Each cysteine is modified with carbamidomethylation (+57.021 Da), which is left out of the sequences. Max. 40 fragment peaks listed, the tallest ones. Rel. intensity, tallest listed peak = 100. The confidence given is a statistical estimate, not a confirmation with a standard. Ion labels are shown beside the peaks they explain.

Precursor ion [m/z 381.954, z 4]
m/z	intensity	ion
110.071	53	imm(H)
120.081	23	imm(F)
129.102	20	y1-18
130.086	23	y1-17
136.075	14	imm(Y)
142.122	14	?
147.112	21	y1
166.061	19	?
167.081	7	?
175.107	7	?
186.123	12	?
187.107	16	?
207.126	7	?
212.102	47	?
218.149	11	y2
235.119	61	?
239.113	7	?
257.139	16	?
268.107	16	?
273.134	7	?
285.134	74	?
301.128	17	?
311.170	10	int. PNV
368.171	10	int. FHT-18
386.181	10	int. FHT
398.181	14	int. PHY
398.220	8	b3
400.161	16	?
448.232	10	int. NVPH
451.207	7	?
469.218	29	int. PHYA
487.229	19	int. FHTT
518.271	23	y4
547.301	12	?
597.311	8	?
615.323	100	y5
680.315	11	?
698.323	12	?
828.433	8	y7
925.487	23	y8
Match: LFHTTPNVPHYAK
Confidence in the match: confident, 99%
Calculated mass: 1523.7885 Da
Intensity explained: 52%
Backbone bonds with an ion: 7 of 12
Order not shown by the fragments: L1-H3, N7-V8, H10-Y11

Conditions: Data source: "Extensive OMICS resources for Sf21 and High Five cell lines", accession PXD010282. The study covers Spodoptera frugiperda and Trichoplusia ni. Conditions of this sample: strain: Sf21; material: cells; extract: tryptic peptides, high pH reversed-phase prefractionated; method: MaxQuant Andromeda peak list, HCD FTMS. Digestion was done with trypsin. Peaks come from MaxQuant's processed lists, in which most multiply charged fragments are given as 1+.